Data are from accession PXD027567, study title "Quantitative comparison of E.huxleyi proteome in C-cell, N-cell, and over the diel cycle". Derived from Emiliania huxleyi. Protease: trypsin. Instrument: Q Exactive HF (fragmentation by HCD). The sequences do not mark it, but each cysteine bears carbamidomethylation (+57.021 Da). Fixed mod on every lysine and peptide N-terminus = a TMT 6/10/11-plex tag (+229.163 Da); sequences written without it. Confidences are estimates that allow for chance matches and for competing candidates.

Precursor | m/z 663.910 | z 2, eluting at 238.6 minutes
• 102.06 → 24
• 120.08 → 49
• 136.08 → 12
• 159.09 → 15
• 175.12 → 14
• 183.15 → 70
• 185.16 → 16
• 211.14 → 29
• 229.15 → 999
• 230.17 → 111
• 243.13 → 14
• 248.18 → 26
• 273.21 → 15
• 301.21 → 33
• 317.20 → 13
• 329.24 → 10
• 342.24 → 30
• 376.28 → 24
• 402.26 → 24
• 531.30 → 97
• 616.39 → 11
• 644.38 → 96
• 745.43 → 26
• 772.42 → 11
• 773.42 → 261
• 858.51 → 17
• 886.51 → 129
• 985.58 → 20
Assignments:
- y2 +PL, 229.15
- y3 +L, 342.24
- b1 +A, 301.21
- b2 +T, 402.26
- b3 +E, 531.30
- b4 +L, 644.38
- b5 +E, 773.42
- b6 +L, 886.51
- b7 +V, 985.58
- y2-H2O, 211.14
- a1, 273.21
- a4, 616.39
- a5, 745.43
- a6, 858.51
- internal EL, 243.13
- E immonium, 102.06
- cleaved tag, 230.17
Proposed peptides:
1) ATELELVLPL (prob. 99%)
Modified residues: only the fixed ones; Chemical formula: C59[13C]4H108N11[15N]O18; Matched intensity: 88%; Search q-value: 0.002; Measured neutral mass: 1325.805 Da; Stretches of unproven order: P9-L10